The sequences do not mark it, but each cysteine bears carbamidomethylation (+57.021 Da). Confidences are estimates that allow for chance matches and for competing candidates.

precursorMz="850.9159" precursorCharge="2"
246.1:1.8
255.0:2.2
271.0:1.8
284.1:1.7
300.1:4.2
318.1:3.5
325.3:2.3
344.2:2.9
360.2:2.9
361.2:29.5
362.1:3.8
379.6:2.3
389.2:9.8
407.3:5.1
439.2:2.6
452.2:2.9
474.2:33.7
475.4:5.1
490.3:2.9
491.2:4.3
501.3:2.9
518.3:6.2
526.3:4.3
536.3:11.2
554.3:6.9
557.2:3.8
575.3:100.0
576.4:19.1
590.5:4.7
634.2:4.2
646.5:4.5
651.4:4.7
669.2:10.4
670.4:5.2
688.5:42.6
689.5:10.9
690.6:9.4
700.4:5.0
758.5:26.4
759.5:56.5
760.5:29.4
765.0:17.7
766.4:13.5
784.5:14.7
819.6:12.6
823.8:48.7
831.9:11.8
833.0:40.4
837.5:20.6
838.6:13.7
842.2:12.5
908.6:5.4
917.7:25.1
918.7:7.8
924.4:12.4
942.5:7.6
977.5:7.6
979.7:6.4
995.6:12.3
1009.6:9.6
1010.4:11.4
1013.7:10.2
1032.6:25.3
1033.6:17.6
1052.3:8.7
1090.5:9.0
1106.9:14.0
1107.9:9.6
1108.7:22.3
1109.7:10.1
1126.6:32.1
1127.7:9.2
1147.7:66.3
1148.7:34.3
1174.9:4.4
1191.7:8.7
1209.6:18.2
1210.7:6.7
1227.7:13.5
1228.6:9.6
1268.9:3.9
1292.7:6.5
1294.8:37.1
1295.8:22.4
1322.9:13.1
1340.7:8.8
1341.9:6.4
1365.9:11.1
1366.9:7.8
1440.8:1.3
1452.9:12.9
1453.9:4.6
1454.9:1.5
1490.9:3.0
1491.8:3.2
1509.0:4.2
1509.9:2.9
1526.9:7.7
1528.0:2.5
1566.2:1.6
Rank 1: FTSAFDDASALTLWR [99%]
Modified residues: none
Formula: C78H113N19O24
Calculated mass: 1699.8206 Da
Error: -2.0 ppm
Bonds covered: 12 of 14
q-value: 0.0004
Neutral mass: 1699.817 Da
Labelled peaks:
ion	m/z
y4	575.3
y10	1147.7
y6	759.5
y5	688.5
y11	1294.8
y10 M+1	1148.7
y3	474.2
b11	1126.6
y2	361.2
y6 M+1	760.5
y9	1032.6
y8	917.7
y11 M+1	1295.8
b11-H2O	1108.7
b8-H2O	837.5
y4 M+1	576.4
b12-H2O	1209.6
y9 M+1	1033.6
b7	784.5
b8-H2O M+1	838.6
b7-H2O	766.4
b12	1227.7
y13	1452.9
prec-H2O^2	842.2
b9-H2O	924.4
b10-H2O	995.6
b5-H2O	536.3
y12	1365.9
y5 M+1	689.5
b6	669.2
b10	1013.7
b11-H2O M+1	1109.7
b4-H2O	389.2
b12 M+1	1228.6
b11 M+1	1127.7
b13	1340.7
y8 M+1	918.7
y12 M+1	1366.9
b14	1526.9
b9	942.5
b5	554.3
b12-H2O M+1	1210.7
b13 M+1	1341.9
b4	407.3
y3 M+1	475.4
b6-H2O	651.4
y13 M+1	1453.9
a5	526.3
y2 M+1	362.1
y2-NH3	344.2
b14 M+1	1528.0

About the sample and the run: Sample origin: Populus tremula x Populus alba. The sample: strain: INRA 717-1B4; material: leaf; extract: chitin bead affinity pull-down, SDS-PAGE gel slice in-gel tryptic digest. The proteins had been digested by trypsin. Acquisition instrument: LTQ Orbitrap Velos. The fragment scans are low resolution (about ±0.5 m/z).